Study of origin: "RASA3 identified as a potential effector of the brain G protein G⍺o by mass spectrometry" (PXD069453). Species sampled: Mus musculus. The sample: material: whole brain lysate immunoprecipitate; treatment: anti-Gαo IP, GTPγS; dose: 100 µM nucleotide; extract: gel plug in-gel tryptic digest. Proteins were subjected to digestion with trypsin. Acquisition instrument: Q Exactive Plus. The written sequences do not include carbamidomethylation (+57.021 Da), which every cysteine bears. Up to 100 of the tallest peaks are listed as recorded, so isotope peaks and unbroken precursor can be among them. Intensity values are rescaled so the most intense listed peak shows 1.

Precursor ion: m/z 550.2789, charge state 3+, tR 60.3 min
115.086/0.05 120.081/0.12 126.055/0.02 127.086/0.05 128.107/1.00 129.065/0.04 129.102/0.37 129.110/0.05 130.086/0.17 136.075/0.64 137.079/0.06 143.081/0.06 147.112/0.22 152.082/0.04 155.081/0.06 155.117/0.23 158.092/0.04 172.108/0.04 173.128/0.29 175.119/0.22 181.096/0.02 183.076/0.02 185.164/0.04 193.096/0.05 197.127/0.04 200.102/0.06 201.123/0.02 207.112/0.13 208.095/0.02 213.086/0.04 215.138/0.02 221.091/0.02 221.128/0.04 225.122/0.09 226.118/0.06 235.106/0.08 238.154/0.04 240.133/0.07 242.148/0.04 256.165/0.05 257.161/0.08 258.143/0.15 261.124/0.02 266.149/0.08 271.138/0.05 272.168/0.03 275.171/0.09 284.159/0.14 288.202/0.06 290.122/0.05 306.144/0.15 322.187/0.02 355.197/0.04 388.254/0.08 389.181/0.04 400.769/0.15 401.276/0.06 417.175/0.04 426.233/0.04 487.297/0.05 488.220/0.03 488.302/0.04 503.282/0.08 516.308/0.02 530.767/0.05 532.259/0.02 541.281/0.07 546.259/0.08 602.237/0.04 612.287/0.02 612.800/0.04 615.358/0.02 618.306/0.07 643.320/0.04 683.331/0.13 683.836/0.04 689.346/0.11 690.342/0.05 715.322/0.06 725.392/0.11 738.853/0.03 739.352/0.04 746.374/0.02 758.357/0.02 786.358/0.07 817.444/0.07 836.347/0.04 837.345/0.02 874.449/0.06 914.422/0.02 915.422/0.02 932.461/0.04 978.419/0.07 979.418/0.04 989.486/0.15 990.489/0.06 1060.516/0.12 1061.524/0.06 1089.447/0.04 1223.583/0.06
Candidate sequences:
1. (ac)-LQAAYAGDKADDIQK	0.85
2. other	0.15
Theoretical neutral mass: 1647.8104 Da; Matched intensity: 61%; Bond coverage: 13 of 14; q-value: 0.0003; Source protein: Spectrin beta chain, non-erythrocytic 1 (Sptbn1, Q62261); Location: 1870-1884; Measured neutral mass: 1647.815 Da
Labelled peaks: 147.112 y1 | 275.171 y2 | 388.254 y3 | 503.282 y4 | 618.306 y5 | 689.346 y6 | 817.444 y7 | 932.461 y8 | 989.486 y9 | 1060.516 y10 | 530.767 y10^2 | 1223.583 y11 | 612.287 y11^2 | 683.331 y13^2 | 284.159 b2 | 355.197 b3 | 426.233 b4 | 129.102 y1-H2O | 130.086 y1-NH3 | 257.161 y2-H2O | 258.143 y2-NH3 | 738.853 y14-NH3^2 | 266.149 b2-H2O | 128.107 a1 | 256.165 a2 | 115.086 int AA-CO | 129.065 int AG | 143.081 int AA | 172.108 int QA-CO | 200.102 int QA | 207.112 int AY-CO | 235.106 int AY | 242.148 int IQ | 271.138 int QAA | 306.144 int AAY | 136.075 immonium Y | 129.110 a1 M+1 | 137.079 immonium Y M+1 | 683.836 y13^2 M+1 | 739.352 y14-NH3^2 M+1 | 990.489 y9 M+1 | 1061.524 y10 M+1